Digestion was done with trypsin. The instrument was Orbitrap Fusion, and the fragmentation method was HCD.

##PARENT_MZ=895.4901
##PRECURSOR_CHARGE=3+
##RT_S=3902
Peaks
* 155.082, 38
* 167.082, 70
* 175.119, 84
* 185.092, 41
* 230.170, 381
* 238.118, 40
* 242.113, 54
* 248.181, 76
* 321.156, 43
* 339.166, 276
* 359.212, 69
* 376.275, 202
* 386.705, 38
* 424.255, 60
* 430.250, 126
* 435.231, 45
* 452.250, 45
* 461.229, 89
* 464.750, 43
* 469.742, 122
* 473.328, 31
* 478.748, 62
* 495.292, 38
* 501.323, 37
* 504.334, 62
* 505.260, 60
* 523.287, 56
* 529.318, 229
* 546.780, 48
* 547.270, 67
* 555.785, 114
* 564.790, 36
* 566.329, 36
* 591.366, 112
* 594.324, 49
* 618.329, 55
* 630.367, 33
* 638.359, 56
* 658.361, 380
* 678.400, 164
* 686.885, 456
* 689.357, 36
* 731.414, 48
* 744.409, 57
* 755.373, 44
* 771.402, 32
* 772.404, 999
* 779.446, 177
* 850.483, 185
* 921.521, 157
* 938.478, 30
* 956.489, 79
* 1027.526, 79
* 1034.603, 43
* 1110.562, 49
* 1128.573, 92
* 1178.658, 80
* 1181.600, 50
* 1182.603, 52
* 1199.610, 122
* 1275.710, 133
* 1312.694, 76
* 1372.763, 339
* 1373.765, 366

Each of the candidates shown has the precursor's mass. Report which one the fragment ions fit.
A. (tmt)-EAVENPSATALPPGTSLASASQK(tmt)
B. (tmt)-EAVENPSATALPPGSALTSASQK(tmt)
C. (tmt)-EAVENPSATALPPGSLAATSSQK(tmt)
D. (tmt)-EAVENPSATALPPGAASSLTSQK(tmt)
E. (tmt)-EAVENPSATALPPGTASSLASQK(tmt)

Which one? C, (tmt)-EAVENPSATALPPGSLAATSSQK(tmt).

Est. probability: 0.99
Assignments: PG internal (155.082), PS-H2O internal (167.082), PS internal (185.092), tag ion (230.170), PGS internal (242.113), PPGS internal (339.166), b1 (359.212), y1 (376.275), b2 (430.250), PPGSL internal (452.250), a3 (501.323), y2 (504.334), PPGSLA internal (523.287), b3 (529.318), y3 (591.366), a4 (630.367), y11^2 (638.359), b4 (658.361), y4 (678.400), y12^2 (686.885), a5 (744.409), b5-NH3 (755.373), b5 (772.404), y5 (779.446), y6 (850.483), y7 (921.521), b7-H2O (938.478), b7 (956.489), b8 (1027.526), y8 (1034.603), b9-H2O (1110.562), b9 (1128.573), y10 (1178.658), b10-H2O (1181.600), b10-H2O isotope (1182.603), b10 (1199.610), y11 (1275.710), b11 (1312.694), y12 (1372.763), y12 isotope (1373.765)